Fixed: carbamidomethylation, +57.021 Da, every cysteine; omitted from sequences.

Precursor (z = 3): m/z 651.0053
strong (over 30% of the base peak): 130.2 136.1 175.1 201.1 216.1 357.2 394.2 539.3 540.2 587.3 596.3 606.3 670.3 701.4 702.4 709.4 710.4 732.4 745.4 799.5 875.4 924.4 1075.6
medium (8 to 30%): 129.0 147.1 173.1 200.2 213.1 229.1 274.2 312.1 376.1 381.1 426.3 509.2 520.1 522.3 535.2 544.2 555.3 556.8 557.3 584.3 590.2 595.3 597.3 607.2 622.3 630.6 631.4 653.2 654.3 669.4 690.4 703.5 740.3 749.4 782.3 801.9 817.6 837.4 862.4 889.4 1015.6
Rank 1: ISLENLEVESQISQYAK [99%]
Molecular formula: C85H139N21O31 | Monoisotopic mass: 1949.9946 Da | Intensity explained: 36% | Bond coverage: 11 of 16 | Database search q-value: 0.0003 | Protein: Uncharacterized protein (Tery_3997, Q10XK4) | Position in protein: 147-163
Annotation: 147.1: y1 | 381.1: y3 | 509.2: y4 | 596.3: y5 | 709.4: y6 | 837.4: y7 | 924.4: y8 | 201.1: b2 | 557.3: b5 | 670.3: b6 | 799.5: b7 | 622.3: b11(2+) | 200.2: y2-H2O | 539.3: b5-H2O | 782.3: b7-NH3 | 669.4: b12-H2O(2+) | 173.1: a2 | 136.1: imm(Y) | 597.3: y5 isotope | 710.4: y6 isotope

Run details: Species sampled: Trichodesmium erythraeum IMS101. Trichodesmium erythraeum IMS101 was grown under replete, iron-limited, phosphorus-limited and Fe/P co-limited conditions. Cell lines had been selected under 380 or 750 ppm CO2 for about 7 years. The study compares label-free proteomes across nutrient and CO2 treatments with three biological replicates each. Sample conditions: strain: IMS101. Enzymatic digestion was performed using trypsin. Measurements were performed with Orbitrap Fusion as the instrument. Fragment m/z values are accurate only to about 0.5.